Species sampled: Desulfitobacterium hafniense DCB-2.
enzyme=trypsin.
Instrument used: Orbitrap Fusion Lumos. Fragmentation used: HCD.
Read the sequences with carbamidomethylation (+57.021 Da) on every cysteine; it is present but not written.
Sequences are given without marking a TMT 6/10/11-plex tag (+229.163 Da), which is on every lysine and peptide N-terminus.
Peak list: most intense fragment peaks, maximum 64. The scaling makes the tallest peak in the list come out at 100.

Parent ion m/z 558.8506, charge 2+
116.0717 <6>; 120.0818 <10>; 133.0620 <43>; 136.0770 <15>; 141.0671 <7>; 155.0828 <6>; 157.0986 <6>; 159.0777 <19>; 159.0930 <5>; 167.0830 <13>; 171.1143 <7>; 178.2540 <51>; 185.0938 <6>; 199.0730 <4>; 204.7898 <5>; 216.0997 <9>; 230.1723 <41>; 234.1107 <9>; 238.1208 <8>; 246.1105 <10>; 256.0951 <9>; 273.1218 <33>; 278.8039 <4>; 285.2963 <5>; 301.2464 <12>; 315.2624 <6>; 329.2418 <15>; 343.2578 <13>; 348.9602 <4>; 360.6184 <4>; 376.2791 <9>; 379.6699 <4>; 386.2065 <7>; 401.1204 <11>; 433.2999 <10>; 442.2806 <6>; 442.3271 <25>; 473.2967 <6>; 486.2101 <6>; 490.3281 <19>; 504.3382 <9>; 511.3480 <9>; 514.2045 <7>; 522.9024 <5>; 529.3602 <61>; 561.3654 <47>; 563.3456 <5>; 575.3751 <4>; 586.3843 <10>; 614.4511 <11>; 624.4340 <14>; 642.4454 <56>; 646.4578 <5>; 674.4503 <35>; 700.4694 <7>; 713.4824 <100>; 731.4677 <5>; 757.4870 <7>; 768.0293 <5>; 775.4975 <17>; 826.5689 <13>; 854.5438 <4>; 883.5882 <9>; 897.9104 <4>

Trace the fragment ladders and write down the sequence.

The 2+ precursor ion, m/z 558.8506, has neutral mass 1115.687 Da.

Reading from the N-terminal end, the b series starts at a proton (1.007):
b1 329.2418: +328.2345 = V with the terminal +229.16
b2 442.3271: +113.0853 = L/I
b3 529.3602: +87.0331 = S
b4 642.4454: +113.0852 = L/I
b5 713.4824: +71.0370 = A
b6 826.5689: +113.0865 = L/I
b7 883.5882: +57.0193 = G
Delta mass, final b ion to full peptide (MH+ minus water): 215.10 = a gap consistent with N + T, or Q + S

These steps get as far as VLSLALG[gap 215.10], leaving the gaps open. Each L may be isoleucine.

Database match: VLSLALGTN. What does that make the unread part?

215.10: TN, 215.091 by calculation
The peptide's calculated mass is 1115.675 Da.

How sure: confident
Annotation:
* 133.0620 = y1
* 234.1107 = y2
* 329.2418 = b1
* 442.3271 = b2
* 529.3602 = b3
* 642.4454 = b4
* 713.4824 = b5
* 826.5689 = b6
* 883.5882 = b7
* 216.0997 = y2-H2O
* 273.1218 = y3-H2O
* 386.2065 = y4-H2O
* 511.3480 = b3-H2O
* 624.4340 = b4-H2O
* 301.2464 = a1
* 614.4511 = a4
* 141.0671 = int. GT-H2O
* 159.0777 = int. GT
* 171.1143 = int. LG
* 230.1723 = intact tag